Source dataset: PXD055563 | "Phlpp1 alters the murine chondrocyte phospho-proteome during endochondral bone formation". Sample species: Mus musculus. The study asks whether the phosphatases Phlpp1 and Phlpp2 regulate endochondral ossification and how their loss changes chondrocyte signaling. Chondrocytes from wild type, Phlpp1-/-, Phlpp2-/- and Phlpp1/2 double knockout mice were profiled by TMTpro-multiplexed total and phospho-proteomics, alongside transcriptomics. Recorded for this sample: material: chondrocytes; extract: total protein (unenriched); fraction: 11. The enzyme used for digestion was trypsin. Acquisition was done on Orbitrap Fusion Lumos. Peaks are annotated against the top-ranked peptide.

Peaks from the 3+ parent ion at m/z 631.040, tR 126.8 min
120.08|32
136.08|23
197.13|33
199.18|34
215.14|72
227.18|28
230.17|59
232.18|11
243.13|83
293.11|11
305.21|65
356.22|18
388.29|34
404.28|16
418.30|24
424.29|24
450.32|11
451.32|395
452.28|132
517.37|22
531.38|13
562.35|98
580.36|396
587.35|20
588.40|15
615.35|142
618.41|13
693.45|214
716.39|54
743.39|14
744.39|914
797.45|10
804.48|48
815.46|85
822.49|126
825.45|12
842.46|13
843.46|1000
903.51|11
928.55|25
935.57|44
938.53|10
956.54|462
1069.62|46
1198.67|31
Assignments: {"843.46": "b4", "744.39": "b3", "956.54": "b5", "580.36": "y2", "451.32": "y1", "693.45": "y3", "615.35": "b2", "452.28": "b1", "822.49": "y4", "562.35": "y2-H2O", "815.46": "a4", "243.13": "LE internal", "215.14": "LE-CO internal", "305.21": "whole tag", "716.39": "a3", "804.48": "y4-H2O", "1069.62": "b6", "935.57": "y5", "199.18": "LL-CO internal", "120.08": "F immonium", "1198.67": "b7", "227.18": "LL internal", "928.55": "a5", "424.29": "a1", "136.08": "Y immonium", "587.35": "a2", "356.22": "LLE internal", "825.45": "b4-H2O", "293.11": "YE internal", "938.53": "b5-H2O"}
Putative peptide: [TMTpro]-FYEVLLELEK[TMTpro]
ID confidence: 99%
Modified residues: a TMTpro tag on the N-terminus and a TMTpro tag on K10; Formula: C78[13C]14H145N13[15N]4O24; Calculated mass: 1890.0999 Da; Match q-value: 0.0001; Protein: 3-keto-steroid reductase/17-beta-hydroxysteroid dehydrogenase 7 (Hsd17b7, O88736); Position in protein: 312-321; Measured neutral mass: 1890.098 Da; Stretches of unproven order: none